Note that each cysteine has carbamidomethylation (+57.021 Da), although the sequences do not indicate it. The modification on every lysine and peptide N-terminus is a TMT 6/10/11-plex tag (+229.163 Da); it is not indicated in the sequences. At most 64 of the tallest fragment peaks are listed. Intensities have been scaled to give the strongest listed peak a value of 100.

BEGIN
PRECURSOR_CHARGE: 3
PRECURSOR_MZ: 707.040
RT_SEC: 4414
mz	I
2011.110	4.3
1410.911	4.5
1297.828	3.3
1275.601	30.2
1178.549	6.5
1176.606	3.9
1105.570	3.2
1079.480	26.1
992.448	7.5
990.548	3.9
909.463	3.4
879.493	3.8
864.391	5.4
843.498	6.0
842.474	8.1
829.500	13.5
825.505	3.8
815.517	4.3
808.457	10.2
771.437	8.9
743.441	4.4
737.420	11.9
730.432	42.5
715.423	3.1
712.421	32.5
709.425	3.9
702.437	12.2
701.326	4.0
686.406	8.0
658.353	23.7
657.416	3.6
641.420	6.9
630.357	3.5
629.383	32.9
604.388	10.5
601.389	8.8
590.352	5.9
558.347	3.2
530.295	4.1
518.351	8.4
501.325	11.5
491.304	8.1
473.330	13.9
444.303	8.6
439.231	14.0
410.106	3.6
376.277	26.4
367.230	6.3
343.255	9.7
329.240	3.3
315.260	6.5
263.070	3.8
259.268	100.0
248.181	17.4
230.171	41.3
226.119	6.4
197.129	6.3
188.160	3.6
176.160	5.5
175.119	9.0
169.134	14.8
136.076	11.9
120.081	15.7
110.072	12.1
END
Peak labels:
  175.119 y1
  439.231 y3
  701.326 y5
  864.391 y6
  992.448 y8
  1079.480 y9
  1178.549 y10
  1275.601 y11
  343.255 b1
  444.303 b2
  501.325 b3
  629.383 b4
  730.432 b5
  712.421 b5-18
  825.505 b6-18
  315.260 a1
  473.330 a3
  601.389 a4
  702.437 a5
  120.081 immonium F
  136.076 immonium Y
  230.171 tag ion
Putative peptide: ITGQTIPVSGAYFN[Deamidated]YTR with an M+1 precursor
Confidence in the match: 0.90
Modifications: deamidation on N14
Cleavages seen: 13 of 16
Residues the ladder does not order: G10-A11, F13-N14, Y15-T16

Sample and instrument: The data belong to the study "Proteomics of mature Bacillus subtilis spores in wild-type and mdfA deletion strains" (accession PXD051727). Derived from Bacillus subtilis PY79. Sample conditions: strain: PY79; material: mature spores; extract: high pH reversed-phase peptide fraction; fraction: 5. Protein cleavage by trypsin. Recorded on Orbitrap Fusion.